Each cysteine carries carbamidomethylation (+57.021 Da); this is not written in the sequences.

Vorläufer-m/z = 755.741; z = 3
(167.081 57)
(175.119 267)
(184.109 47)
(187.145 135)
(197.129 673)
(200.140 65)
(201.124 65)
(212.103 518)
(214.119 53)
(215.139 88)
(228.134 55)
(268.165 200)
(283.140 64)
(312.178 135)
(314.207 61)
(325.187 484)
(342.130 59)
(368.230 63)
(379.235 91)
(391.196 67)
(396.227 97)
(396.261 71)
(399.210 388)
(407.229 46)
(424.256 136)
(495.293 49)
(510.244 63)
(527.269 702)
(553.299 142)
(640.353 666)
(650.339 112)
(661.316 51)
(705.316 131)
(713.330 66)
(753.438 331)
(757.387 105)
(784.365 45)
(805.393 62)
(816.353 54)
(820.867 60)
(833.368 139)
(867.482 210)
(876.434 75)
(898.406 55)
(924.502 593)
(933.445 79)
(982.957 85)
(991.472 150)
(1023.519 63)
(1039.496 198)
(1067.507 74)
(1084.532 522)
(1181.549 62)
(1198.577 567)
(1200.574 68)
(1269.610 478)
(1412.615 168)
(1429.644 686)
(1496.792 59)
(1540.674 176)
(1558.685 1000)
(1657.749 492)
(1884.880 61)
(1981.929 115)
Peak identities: 175.119: y1 +R | 391.196: y3 +TD | 705.316: y6 +AQD | 833.368: y7 +Q | 214.119: b2 +VN | 816.353: y7-NH3
Call: VNAGMAVKPLPLAAVQAQDTDR
Confidence: 0.60
Probable second peptide in the scan: LTAPNLVECANCGNLIQSHR [z=3] - 215.139: b2 | 312.178: y2 | 399.210: y3 | 527.269: y4 | 640.353: y5 | 753.438: y6 | 867.482: y7 | 924.502: y8 | 1084.532: y9 | 1198.577: y10 | 1269.610: y11 | 1429.644: y12 | 1558.685: y13 | 1657.749: y14 | 1884.880: y16 | 1981.929: y17

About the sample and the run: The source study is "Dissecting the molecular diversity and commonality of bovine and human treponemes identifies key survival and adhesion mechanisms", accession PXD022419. Sample conditions: organism: Treponema phagedenis; material: cell pellet. Protease used: trypsin. Analysis was carried out on Q Exactive.